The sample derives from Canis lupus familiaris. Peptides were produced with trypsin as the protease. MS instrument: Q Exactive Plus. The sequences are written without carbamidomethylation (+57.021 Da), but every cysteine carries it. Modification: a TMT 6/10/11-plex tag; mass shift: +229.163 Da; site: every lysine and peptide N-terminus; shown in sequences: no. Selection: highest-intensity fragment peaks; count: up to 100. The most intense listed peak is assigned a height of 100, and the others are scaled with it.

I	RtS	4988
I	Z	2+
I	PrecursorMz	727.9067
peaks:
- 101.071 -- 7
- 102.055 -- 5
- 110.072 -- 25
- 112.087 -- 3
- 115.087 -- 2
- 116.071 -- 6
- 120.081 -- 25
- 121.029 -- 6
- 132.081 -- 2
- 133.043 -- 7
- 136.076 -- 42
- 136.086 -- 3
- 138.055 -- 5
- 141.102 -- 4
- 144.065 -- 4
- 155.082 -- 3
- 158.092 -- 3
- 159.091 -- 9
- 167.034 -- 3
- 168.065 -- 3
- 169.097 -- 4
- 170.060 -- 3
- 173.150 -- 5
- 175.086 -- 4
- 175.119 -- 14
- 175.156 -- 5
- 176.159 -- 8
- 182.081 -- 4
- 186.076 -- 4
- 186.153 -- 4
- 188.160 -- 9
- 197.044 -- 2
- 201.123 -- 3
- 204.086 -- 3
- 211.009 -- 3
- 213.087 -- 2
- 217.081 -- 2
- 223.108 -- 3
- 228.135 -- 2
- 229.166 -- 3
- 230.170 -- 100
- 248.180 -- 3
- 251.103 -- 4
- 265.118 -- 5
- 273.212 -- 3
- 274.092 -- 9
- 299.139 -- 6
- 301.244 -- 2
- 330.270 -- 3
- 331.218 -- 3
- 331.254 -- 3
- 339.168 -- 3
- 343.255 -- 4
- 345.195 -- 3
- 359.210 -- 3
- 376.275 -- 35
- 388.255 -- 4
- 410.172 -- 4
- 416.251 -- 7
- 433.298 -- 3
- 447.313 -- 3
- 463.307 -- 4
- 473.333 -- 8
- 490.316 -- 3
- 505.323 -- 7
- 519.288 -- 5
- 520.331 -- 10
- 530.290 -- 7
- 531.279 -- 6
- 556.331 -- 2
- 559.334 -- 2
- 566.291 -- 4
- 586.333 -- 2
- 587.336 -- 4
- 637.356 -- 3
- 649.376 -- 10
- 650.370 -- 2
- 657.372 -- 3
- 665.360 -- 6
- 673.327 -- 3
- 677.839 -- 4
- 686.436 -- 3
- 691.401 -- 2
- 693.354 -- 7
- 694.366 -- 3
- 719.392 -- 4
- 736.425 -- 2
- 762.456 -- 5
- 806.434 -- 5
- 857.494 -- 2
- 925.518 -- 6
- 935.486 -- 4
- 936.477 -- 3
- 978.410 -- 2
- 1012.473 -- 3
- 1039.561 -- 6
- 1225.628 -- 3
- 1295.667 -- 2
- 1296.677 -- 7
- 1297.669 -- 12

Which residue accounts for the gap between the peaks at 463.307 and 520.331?
The residue mass of glycine (G) is 57.021, which matches the gap of 57.024.

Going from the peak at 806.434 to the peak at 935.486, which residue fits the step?
With a residue mass of 129.043, glutamate (E) matches the gap of 129.052.

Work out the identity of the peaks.
| m/z | ion |
|---|---|
| 376.275 | y1 |
| 463.307 | y2 |
| 520.331 | y3 |
| 649.376 | y4 |
| 762.456 | y5 |
| 925.518 | y6 |
| 1039.561 | y7 |
| 416.251 | b1 |
| 530.290 | b2 |
| 693.354 | b3 |
| 806.434 | b4 |
| 935.486 | b5 |
| 388.255 | a1 |
| 665.360 | a3 |
| 719.392 | precursor-17^2+ |
| 102.055 | Imm-E |
| 136.076 | Imm-Y |
| 159.091 | Imm-W |
| 230.170 | tag ion |

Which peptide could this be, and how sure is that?
WNYIEGSK
P(correct): 0.99

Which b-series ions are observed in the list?
b1, b2, b3, b4 and b5.